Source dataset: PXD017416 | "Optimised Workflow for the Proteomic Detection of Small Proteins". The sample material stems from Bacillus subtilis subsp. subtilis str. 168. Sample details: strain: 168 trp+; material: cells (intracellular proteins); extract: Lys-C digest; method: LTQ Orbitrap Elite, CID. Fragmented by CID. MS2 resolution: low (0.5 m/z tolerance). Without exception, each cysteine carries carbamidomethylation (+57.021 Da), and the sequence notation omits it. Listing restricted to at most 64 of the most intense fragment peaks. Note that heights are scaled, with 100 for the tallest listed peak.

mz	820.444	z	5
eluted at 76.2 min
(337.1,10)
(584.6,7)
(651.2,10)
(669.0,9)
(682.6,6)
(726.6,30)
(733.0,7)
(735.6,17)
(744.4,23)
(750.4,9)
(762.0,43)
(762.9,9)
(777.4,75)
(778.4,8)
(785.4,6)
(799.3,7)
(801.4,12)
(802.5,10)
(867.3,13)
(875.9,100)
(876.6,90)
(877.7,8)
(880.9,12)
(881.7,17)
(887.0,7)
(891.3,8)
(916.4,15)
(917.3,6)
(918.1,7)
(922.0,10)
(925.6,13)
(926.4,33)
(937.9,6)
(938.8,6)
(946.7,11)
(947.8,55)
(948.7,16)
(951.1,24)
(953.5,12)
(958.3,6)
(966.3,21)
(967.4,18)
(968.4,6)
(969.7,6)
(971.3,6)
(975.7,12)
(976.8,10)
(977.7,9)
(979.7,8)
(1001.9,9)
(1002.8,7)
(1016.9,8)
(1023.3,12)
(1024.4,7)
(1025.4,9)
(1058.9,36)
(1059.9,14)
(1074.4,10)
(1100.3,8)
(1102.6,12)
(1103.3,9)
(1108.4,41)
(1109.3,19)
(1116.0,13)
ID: ALIVTADANEAVALSARNIPGVTVVEAN[+0.9840]GINVLDVVNHEK picked at isotope +1 (favoured, 80%)
Fragment matches:
875.9,y16(2+)
947.8,b19(2+)
762.0,y14(2+)
726.6,y13(2+)
735.6,y21(3+)
925.6,y17(2+)
953.5,y8
1102.6,y21(2+)
1074.4,b22(2+)
669.0,y12(2+)
887.0,y25(3+)